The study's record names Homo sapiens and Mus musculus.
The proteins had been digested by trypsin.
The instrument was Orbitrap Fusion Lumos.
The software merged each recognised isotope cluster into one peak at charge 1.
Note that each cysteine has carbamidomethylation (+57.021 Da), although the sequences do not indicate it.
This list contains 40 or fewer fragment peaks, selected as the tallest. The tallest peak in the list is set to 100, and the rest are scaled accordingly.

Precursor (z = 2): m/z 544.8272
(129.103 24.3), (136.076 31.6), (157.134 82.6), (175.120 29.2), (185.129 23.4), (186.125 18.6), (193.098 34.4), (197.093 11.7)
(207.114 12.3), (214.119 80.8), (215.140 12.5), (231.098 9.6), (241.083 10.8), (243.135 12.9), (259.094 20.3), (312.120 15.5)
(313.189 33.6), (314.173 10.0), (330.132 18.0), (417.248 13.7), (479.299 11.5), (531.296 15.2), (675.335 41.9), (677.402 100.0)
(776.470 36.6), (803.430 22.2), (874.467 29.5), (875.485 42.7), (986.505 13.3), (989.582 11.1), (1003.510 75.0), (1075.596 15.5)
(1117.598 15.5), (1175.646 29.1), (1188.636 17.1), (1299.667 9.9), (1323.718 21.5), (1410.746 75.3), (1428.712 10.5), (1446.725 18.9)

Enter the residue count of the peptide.
Length: 10 residues.

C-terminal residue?
K = lysine.

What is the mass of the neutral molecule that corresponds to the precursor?
That works out to 1087.640 Da: (m/z − 1.00728) × 2.

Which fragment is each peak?
129.10 y1-H2O+ | 186.13 a2+ | 197.09 b2-NH3+ | 214.12 b2+ | 313.19 b3+ | 479.30 y4+ | 531.30 PTFGK internal | 677.40 y6+ | 776.47 y7+ | 989.58 y9+

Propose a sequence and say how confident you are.
VNVVPTFGKK (prob. 99%)

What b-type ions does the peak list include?
b2 and b3.